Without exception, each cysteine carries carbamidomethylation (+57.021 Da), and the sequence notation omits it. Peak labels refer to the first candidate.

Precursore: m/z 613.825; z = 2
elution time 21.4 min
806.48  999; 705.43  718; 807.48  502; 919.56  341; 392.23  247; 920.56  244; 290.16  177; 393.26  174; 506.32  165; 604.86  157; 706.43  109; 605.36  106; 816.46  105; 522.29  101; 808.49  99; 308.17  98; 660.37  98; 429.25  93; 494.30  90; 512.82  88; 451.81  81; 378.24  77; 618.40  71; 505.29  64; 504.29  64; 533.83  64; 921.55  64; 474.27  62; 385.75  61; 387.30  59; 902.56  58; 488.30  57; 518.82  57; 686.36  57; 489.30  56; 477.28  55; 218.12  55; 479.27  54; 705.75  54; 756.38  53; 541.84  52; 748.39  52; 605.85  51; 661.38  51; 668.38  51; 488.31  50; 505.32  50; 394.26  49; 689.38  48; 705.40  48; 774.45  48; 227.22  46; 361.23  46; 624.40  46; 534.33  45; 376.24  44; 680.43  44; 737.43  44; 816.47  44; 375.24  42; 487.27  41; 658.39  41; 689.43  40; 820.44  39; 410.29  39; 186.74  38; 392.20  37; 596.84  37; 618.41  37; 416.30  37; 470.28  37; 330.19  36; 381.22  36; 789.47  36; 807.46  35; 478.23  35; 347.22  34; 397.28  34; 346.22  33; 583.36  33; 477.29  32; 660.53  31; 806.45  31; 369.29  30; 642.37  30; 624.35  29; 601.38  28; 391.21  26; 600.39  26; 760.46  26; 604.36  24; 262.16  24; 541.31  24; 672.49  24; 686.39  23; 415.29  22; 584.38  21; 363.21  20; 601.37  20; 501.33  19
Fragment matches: 392.23 y3, 505.29 y4, 618.40 y5, 705.43 y6, 806.48 y7, 919.56 y8, 308.17 b3, 522.29 b5, 375.24 y3-17, 487.27 y4-18, 488.30 y4-17, 601.38 y5-17, 789.47 y7-17, 902.56 y8-17, 290.16 b3-18, 504.29 b5-18, 494.30 a5, 604.86 p-18(2+), 920.56 y8 iso1
Putative peptide: GSYLTSILNMK, confident
PTMs: none | Backbone bonds with an ion: 6 of 10 | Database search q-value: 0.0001 | Protein match: Nitrogen permease regulator 3 (NPR3, P38742) | Protein positions: 670-680 | Observed mass: 1225.635 Da | Residues the ladder does not order: G1-Y3, N9-K11

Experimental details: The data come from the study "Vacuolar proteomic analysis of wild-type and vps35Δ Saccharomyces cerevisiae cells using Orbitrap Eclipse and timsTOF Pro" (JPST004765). The sample originates from Saccharomyces cerevisiae. Sample details: strain: BY4741; material: isolated vacuoles; genotype: vps35 deletion; time: stationary phase. The protease here was trypsin. MS2 resolution: low (0.5 m/z tolerance).